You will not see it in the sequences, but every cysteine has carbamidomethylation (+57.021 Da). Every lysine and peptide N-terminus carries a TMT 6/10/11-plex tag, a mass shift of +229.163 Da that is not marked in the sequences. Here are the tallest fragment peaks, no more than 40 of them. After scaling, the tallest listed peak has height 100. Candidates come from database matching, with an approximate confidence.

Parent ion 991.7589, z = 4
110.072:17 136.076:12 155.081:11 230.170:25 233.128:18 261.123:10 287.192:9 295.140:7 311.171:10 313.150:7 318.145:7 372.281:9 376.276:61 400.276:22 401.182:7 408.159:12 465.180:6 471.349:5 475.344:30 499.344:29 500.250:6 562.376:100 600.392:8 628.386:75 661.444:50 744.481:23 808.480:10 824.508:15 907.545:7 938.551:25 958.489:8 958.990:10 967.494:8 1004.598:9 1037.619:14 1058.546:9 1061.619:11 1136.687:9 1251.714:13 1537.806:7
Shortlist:
  GLVEPVNVVDNGDGTHTVTYTPSQEGPYM[Oxidation]VSVK (firm)
Mods: oxidation on M29
Chemical formula: C168[13C]8H277N41[15N]2O58S
Calculated monoisotopic mass: 3962.9977 Da
Precursor error: +2.2 ppm
Explained intensity: 98%
Backbone bonds with an ion: 16 of 32
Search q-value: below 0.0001
Source protein: Filamin-B (FLNB, O75369)
Protein positions: 1464-1496
Neutral mass: 3963.006 Da
Residues whose order the peaks leave open: P5-V6, N11-D13, G14-T17, V18-Y28
Fragment annotation: 562.376 = y3, 628.386 = b4, 376.276 = y1, 661.444 = y4, 475.344 = y2, 499.344 = b3, 938.551 = b7, 230.170 = intact tag, 744.481 = y5-64, 400.276 = b2, 233.128 = int(PY-28), 110.072 = H immonium, 824.508 = b6, 1037.619 = b8, 1251.714 = b10, 408.159 = int(PYM[Oxidation]), 136.076 = Y immonium, 1061.619 = y8-64, 155.081 = int(GP), 808.480 = y5, 958.990 = b17-17^2, 311.171 = int(PVN), 261.123 = int(PY), 1058.546 = b19-18^2, 372.281 = a2, 1004.598 = y7-64, 1136.687 = b9, 287.192 = b1, 600.392 = a4, 958.489 = b17-18^2, 967.494 = b17^2, 318.145 = int(GPY), 907.545 = y6-64, 313.150 = int(PSQ), 1537.806 = b13, 295.140 = int(PSQ-18), 465.180 = int(GPYM[Oxidation]), 471.349 = a3

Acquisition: In terms of species, the sample is from Homo sapiens. Experimental condition: run type: fraction series; material: cells; fraction: 4. Proteolysis: trypsin. Fragmentation by HCD; spectra measured on Q Exactive HF.